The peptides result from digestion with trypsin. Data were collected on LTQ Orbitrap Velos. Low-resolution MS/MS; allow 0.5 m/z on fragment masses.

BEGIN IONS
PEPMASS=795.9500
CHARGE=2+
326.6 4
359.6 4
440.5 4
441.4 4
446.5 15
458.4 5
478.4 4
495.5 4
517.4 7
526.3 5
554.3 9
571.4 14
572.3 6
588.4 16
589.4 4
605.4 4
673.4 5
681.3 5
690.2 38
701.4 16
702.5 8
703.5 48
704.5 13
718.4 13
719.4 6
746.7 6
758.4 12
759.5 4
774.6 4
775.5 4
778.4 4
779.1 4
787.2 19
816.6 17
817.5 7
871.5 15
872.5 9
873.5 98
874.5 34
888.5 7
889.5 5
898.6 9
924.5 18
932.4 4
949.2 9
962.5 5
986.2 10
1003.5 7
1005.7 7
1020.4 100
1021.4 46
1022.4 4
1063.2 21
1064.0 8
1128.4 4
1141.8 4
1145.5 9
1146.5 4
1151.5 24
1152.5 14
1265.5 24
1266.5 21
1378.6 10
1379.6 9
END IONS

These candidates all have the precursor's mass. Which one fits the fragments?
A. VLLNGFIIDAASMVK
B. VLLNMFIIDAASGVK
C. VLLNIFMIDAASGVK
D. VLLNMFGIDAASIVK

Select D (VLLNMFGIDAASIVK). Tally of matched b and y ions: 7 for A, 11 for B, 8 for C and 21 for D.

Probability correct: 0.99
What each peak is: 446.5 = y4, 517.4 = y5, 588.4 = y6, 703.5 = y7, 816.6 = y8, 873.5 = y9, 1020.4 = y10, 1151.5 = y11, 1265.5 = y12, 1378.6 = y13, 690.2 = y13 2+, 746.7 = y14 2+, 571.4 = b5, 718.4 = b6, 775.5 = b7, 888.5 = b8, 1145.5 = b11, 554.3 = b5-NH3, 701.4 = b6-NH3, 758.4 = b7-NH3, 871.5 = b8-NH3, 787.2 = p-H2O 2+, 572.3 = b5 13C, 589.4 = y6 13C, 702.5 = b6-NH3 13C, 704.5 = y7 13C, 719.4 = b6 13C, 759.5 = b7-NH3 13C, 817.5 = y8 13C, 872.5 = b8-NH3 13C, 874.5 = y9 13C, 889.5 = b8 13C, 1021.4 = y10 13C, 1146.5 = b11 13C, 1152.5 = y11 13C, 1266.5 = y12 13C, 1379.6 = y13 13C